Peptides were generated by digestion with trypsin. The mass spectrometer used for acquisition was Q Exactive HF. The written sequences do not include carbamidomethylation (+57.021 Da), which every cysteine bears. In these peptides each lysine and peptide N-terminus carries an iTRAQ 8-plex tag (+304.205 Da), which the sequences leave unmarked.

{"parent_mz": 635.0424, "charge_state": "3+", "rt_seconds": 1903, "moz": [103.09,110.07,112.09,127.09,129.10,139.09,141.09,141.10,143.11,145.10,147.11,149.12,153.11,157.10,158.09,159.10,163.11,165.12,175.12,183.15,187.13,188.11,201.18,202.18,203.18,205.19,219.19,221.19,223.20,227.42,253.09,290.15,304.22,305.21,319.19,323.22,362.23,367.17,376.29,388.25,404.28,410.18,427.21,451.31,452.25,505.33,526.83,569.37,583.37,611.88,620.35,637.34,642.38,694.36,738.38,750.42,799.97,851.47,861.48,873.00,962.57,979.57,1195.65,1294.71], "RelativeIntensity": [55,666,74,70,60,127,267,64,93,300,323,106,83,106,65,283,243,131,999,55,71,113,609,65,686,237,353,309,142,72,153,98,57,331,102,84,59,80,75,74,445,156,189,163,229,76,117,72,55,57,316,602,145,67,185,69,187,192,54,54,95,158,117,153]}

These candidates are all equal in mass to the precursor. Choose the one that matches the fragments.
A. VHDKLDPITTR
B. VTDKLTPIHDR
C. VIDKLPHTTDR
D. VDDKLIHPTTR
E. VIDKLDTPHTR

Best fit: B
b and y ions that find a matching peak: 3 for A, 13 for B, 4 for C, 3 for D and 3 for E.

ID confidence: firm
Marked peaks:
110.07	imm(H)
112.09	imm(R-NH3)
158.09	y1-NH3
175.12	y1
290.15	y2
376.29	a1
404.28	b1
410.18	y3-NH3
427.21	y3
505.33	b2
526.83	b4++
583.37	b5++
620.35	b3
637.34	y5
642.38	y8++
738.38	y6
750.42	y10++
851.47	y7